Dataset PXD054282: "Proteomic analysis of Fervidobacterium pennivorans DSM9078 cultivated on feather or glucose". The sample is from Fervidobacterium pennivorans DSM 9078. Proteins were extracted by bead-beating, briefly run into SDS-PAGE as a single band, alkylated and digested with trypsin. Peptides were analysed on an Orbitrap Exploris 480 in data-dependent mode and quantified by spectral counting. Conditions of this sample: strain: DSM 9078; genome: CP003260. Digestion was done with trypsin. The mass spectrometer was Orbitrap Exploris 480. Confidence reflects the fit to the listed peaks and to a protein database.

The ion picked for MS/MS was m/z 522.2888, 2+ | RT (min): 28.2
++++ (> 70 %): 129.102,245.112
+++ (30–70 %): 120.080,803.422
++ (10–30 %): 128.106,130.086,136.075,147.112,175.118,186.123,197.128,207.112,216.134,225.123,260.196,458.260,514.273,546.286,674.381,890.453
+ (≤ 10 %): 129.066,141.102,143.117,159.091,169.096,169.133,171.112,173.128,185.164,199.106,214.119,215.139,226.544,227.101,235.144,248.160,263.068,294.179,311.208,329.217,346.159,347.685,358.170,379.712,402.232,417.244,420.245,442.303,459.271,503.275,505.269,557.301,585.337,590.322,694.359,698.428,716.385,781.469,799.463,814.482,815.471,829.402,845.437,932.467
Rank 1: SKLIGAQTPE, high, 98%
Elemental formula: C45H78N12O16 | Mass error: -2.7 ppm | Cleavages seen: 5 of 9 | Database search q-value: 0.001 | From protein: LemA family protein (Ferpe_1970, H9UES5) | Observed mass: 1042.563 Da
Annotated peaks: 199.11 b2-NH3; 216.13 b2; 227.10 y2-H2O; 245.11 y2; 311.21 b3-H2O; 329.22 b3; 346.16 y3; 358.17 int(GAQT); 442.30 b4; 799.46 b8